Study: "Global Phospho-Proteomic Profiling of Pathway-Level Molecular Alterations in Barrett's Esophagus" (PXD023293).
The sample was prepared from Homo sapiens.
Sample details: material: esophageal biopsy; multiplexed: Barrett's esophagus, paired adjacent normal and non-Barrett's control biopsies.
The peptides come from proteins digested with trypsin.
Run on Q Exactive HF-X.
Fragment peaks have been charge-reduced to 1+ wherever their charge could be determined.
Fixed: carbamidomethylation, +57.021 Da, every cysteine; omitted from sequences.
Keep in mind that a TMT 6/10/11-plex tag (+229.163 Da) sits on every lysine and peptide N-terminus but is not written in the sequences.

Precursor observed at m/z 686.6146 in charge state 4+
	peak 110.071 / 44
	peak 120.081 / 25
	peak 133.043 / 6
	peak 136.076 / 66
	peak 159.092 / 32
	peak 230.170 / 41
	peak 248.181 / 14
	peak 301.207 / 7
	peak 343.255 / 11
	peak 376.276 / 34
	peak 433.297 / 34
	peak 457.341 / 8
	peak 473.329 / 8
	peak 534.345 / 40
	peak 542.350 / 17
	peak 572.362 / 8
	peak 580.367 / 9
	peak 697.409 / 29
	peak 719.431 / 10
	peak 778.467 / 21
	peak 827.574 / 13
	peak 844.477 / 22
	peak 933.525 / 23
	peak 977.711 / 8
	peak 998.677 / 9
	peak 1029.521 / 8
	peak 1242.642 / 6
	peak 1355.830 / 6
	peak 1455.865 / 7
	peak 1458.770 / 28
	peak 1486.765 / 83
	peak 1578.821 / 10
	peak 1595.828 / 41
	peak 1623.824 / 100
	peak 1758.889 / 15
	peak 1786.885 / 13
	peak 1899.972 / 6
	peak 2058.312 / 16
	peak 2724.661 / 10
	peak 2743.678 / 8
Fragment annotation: y1 376.276; y2 433.297; y3 534.345; y4 697.409; y5 844.477; b1 301.207; b3 542.350; b7 1029.521; b9 1242.642; b11 1486.765; b12 1623.824; b13 1786.885; b14 1899.972; a11 1458.770; a12 1595.828; a13 1758.889; Imm-H 110.071; Imm-F 120.081; Imm-Y 136.076; Imm-W 159.092; intact tag 230.170
Sequence: AIQWGEDGRPFHYLFYTGK
Estimated probability: 0.99
Not ruled out: none found
Calculated monoisotopic mass: 2742.4324 Da | Share of listed intensity explained: 77% | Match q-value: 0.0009 | Precursor neutral mass: 2742.429 Da